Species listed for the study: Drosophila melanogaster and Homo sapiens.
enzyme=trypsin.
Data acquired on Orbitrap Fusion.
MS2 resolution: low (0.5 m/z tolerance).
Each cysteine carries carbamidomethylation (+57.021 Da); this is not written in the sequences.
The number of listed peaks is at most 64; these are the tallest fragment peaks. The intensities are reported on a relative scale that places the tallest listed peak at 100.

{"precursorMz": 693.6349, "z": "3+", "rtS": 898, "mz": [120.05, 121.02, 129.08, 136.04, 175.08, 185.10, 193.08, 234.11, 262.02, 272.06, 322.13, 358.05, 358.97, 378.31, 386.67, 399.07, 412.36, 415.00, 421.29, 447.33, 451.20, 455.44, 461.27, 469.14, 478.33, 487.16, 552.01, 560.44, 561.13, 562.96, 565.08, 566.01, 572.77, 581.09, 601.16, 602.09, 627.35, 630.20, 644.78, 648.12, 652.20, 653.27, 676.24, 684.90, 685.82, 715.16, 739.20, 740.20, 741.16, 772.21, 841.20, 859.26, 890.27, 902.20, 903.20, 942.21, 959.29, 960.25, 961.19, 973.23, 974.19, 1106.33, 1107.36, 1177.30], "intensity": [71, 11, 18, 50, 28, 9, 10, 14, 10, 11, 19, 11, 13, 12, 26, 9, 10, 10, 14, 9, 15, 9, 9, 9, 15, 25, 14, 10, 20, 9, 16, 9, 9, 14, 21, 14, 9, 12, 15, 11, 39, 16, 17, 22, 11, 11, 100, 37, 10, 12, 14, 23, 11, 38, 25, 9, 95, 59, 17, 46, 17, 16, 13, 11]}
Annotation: 175.08 (y1), 451.20 (y3), 565.08 (y4), 652.20 (y5), 739.20 (y6), 902.20 (y7), 959.29 (y8), 1106.33 (y9), 272.06 (b2), 358.97 (b3), 601.16 (b5), 715.16 (b6), 358.05 (b6^2), 772.21 (b7), 386.67 (b7^2), 859.26 (b8), 973.23 (b9), 561.13 (b10^2), 1177.30 (b11), 469.14 (b4-H2O), 841.20 (b8-H2O), 129.08 (a1), 487.16 (b4 or b9^2), 120.05 (F immonium), 136.04 (Y immonium), 653.27 (y5 13C), 740.20 (y6 13C), 903.20 (y7 13C), 960.25 (y8 13C), 974.19 (b9 13C), 1107.36 (y9 13C)
Proposed peptides:
1) RDSQNNGSNFGYSSNFER (99%)
Chemical formula: C85H123N29O33
Mass error: -0.5 ppm
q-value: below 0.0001
Source protein: Eukaryotic initiation factor 4B (eIF4B, Q7PLL3)
Measured neutral mass: 2077.883 Da
Stretches of unproven order: R1-D2, Q4-N5, F16-E17